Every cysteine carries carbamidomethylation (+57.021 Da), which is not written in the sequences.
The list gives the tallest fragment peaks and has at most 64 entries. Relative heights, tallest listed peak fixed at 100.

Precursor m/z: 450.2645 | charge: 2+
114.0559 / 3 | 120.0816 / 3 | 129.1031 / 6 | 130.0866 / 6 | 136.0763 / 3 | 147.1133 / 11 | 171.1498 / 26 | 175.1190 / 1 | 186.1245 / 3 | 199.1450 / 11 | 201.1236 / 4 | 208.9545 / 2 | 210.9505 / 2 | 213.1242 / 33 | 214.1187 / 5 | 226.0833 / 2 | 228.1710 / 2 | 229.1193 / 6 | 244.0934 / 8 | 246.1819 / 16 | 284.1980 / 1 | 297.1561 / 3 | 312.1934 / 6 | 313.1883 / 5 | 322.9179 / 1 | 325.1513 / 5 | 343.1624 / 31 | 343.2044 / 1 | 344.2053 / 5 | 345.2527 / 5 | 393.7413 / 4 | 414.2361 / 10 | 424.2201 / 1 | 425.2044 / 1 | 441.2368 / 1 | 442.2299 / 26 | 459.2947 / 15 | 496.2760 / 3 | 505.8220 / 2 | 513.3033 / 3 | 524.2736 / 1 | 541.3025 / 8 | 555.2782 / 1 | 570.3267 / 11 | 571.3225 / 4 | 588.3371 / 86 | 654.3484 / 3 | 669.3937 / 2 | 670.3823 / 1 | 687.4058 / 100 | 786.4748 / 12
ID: [Acetyl]-AVVENVVK
Reliability: secure
Mods: acetylation on the N-terminus | Theoretical neutral mass: 898.5124 Da | Precursor mass error: +2.3 ppm | Residues the ladder does not order: none
Annotated peaks: 114.0559 [b1], 129.1031 [y1-18], 130.0866 [y1-17], 147.1133 [y1], 171.1498 [VV-28 internal], 186.1245 [NV-28 internal], 199.1450 [VV internal], 201.1236 [VE-28 internal], 213.1242 [b2], 214.1187 [NV internal], 226.0833 [EN-18 internal], 228.1710 [y2-18], 229.1193 [VE internal], 244.0934 [EN internal], 246.1819 [y2], 284.1980 [a3], 312.1934 [b3], 313.1883 [NVV internal], 325.1513 [VEN-18 internal], 343.1624 [VEN internal], 344.2053 [y6^2+], 345.2527 [y3], 393.7413 [y7^2+], 441.2368 [b4], 442.2299 [VVEN internal], 459.2947 [y4], 555.2782 [b5], 570.3267 [y5-18], 588.3371 [y5], 654.3484 [b6], 669.3937 [y6-18], 670.3823 [y6-17], 687.4058 [y6], 786.4748 [y7]

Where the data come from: The origin of the sample is Homo sapiens. Fragmentation mode: HCD.